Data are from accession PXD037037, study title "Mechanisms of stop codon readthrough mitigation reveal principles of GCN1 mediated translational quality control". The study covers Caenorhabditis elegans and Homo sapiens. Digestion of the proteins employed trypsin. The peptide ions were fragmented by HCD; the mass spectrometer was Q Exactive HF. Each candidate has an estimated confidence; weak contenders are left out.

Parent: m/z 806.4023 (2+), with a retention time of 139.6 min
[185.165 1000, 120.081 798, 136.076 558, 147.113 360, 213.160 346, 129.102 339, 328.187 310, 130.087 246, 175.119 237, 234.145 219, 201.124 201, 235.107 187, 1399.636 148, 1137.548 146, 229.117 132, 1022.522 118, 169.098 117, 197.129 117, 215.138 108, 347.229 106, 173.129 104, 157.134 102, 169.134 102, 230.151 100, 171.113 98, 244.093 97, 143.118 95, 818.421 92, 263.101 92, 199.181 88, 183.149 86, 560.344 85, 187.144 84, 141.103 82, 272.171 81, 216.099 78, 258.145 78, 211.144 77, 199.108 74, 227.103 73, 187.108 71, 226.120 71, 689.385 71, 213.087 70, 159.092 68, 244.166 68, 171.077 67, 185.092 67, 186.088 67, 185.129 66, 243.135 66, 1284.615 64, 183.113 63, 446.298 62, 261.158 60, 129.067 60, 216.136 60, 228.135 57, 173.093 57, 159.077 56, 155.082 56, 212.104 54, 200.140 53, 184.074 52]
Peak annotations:
y1 +K	147.113
y2 +S	234.145
y3 +I	347.229
y4 +V	446.298
y5 +N	560.344
y6 +E	689.385
y7 +E	818.421
y9 +GF	1022.522
y10 +D	1137.548
y11 +F	1284.615
y12 +D	1399.636
b2 +VI	213.160
b3 +D	328.187
y1-H2O	129.102
y1-NH3	130.087
y2-H2O	216.136
a2	185.165
internal-IS-CO	173.129
internal-IS-H2O	183.113
internal-IS	201.124
internal-EN-CO	216.099
internal-ID	229.117
internal-DF-CO	235.107
internal-EN	244.093
internal-DF	263.101
F immonium	120.081
Proposed peptide: VIDFDGFEENVISK (0.99)
Modifications: none
Molecular formula: C73H110N16O25
Calculated mass: 1610.7828 Da
Precursor error: +4.5 ppm
Protein match: Uncharacterized protein C34C12.7 (C34C12.7, Q09271)
Taxon: Caenorhabditis elegans